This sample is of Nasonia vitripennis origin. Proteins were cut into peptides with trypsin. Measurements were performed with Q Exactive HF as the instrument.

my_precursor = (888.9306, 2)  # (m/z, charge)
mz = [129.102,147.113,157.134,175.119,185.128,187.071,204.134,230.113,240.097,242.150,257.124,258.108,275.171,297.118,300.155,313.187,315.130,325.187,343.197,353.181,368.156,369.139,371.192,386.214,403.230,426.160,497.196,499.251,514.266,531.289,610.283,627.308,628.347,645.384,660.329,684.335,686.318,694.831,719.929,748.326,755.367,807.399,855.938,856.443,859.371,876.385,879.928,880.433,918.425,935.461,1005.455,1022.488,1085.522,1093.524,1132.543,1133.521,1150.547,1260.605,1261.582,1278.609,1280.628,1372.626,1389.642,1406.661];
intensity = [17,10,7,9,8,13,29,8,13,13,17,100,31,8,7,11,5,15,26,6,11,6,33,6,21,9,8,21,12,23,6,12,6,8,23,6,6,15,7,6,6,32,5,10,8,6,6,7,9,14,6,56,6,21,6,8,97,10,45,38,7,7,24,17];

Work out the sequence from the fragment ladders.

The 2+ precursor at m/z 888.9306 corresponds to a neutral mass of 1775.847 Da.

In the y series, reading runs from the C-terminus and begins at water plus a proton (19.018):
y1 147.113: +128.095 = K
y2 204.134: +57.021 = G
y3 275.171: +71.037 = A
y4 403.230: +128.059 = Q
y5 531.289: +128.059 = Q
y6 660.329: +129.040 = E
y7 807.399: +147.070 = F
y8 935.461: +128.062 = Q
y9 1022.488: +87.027 = S
y10 1093.524: +71.036 = A
y11 1150.547: +57.023 = G
y12 1278.609: +128.062 = Q
y13 1406.661: +128.052 = Q
What remains between the final y ion and the whole peptide (MH+)? 370.19 = a gap, not read here

We read the b series from the N-terminus, starting from a proton (1.007):
b ion 187.071: +186.064 = a gap that could be W, or A + D, or E + G
b ion 258.108: +71.037 = A
b ion 371.192: +113.084 = L/I
b ion 499.251: +128.059 = Q
b ion 627.308: +128.057 = Q
b ion 684.335: +57.027 = G
b ion 755.367: +71.032 = A

Result: (186.064 Da)ALQQGASQFEQQAGK, incomplete where a mass is shown. L stands for leucine or isoleucine, which have the same mass.

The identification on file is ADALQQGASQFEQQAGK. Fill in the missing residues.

The gap of 186.064 is AD, calculated 186.064.
Total: 1775.844 Da calculated, 1775.847 Da from the precursor.

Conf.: secure, 99%
Identified fragments: 258.108 b3, 1150.547 y11, 1022.488 y9, 1261.582 y12-NH3, 1278.609 y12, 371.192 b4, 807.399 y7, 275.171 y3, 204.134 y2, 343.197 a4, 1389.642 y13-NH3, 660.329 y6, 531.289 y5, 499.251 b5, 403.230 y4, 1093.524 y10, 129.102 y1-H2O, 1406.661 y13, 257.124 int. QQ, 694.831 y13-H2O(2+), 935.461 y8, 240.097 b3-H2O, 187.071 b2, 242.150 int. LQ, 627.308 b6, 514.266 y5-NH3, 313.187 int. ALQ, 147.113 y1, 1260.605 y12-H2O, 918.425 y8-NH3, 1133.521 y11-NH3, 185.128 int. AL, 230.113 a3, 157.134 int. AL-CO, 880.433 p-H2O(2+)+i, 300.155 int. DAL, 684.335 b7, 610.283 b6-NH3, 755.367 b8, 1005.455 y9-NH3, 1132.543 y11-H2O, 353.181 b4-H2O, 879.928 p-H2O(2+)